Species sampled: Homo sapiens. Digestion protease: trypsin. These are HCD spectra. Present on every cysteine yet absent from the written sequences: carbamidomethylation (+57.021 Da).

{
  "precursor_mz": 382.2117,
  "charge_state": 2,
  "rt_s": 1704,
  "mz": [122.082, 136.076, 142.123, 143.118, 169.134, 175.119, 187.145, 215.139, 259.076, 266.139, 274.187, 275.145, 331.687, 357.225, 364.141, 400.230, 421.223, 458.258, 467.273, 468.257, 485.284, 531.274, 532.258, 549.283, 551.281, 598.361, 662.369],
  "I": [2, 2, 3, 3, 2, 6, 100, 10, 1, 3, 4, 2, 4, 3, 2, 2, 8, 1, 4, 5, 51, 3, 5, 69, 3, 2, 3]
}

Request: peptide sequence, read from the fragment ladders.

Neutral precursor mass: 762.409 Da, from m/z 382.2117 at charge 2+.

The y series is read from the C-terminus and starts from water plus a proton (19.018):
y1 175.119: +156.101 = R
y2 274.187: +99.068 = V
y3 421.223: +147.036 = M(+15.99)
y4 549.283: +128.060 = Q
y5 662.369: +113.086 = L/I
Taking the last y ion from MH+ leaves 101.05 = T

The spectrum matches TIQM[+15.9949]VR, whose calculated mass is 762.406 Da. Caveat: nothing in these steps tells L from I.

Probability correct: 0.99
Peak labels:
ion	m/z
a2	187.145
y4	549.283
y4-CH4SO	485.284
b2	215.139
y3	421.223
y1	175.119
y4-NH3	532.258
y2	274.187
y5++	331.687
y3-CH4SO	357.225
y4-H2O	531.274
y5	662.369
y4++	275.145